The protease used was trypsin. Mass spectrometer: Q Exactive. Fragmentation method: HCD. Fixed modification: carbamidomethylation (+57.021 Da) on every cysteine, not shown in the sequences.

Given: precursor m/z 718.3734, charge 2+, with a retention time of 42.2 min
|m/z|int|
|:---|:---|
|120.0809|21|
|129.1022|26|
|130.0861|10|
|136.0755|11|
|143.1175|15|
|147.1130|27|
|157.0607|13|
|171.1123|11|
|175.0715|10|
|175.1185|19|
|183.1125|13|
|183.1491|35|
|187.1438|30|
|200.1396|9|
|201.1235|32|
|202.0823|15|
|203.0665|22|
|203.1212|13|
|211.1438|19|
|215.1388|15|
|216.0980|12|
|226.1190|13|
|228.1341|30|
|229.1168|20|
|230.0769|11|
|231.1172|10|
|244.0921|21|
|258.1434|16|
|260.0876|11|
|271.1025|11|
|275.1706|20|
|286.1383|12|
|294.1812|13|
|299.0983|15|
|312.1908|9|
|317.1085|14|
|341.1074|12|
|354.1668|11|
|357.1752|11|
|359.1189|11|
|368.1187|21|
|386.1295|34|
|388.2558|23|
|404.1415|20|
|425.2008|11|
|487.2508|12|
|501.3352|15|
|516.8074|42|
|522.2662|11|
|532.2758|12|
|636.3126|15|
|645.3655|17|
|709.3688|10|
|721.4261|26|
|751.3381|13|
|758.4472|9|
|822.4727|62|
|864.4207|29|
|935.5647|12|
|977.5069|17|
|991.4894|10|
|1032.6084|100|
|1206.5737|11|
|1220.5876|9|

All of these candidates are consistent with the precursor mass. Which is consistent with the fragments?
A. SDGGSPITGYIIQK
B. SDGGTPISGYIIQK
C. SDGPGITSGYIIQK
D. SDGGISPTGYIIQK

Answer: A
Match counts for b and y ions: 13 for A, 8 for B, 7 for C and 9 for D.

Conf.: high, 99%
Peak assignments: 129.1022 = y1-18, 130.0861 = y1-17, 136.0755 = immonium Y, 147.1130 = y1, 175.0715 = a2, 183.1491 = int(PI-28), 187.1438 = int(IT-28), 202.0823 = int(GGS), 203.0665 = b2, 211.1438 = int(PI), 215.1388 = int(IT), 230.0769 = int(DGG), 258.1434 = y2-17, 260.0876 = b3, 275.1706 = y2, 294.1812 = int(PIT-18), 299.0983 = b4-18, 312.1908 = int(PIT), 317.1085 = b4, 386.1295 = b5-18, 388.2558 = y3, 404.1415 = b5, 501.3352 = y4, 516.8074 = y9^2+, 532.2758 = int(PITGY), 645.3655 = int(PITGYI), 709.3688 = prec-18^2+, 721.4261 = y6, 822.4727 = y7, 935.5647 = y8, 1032.6084 = y9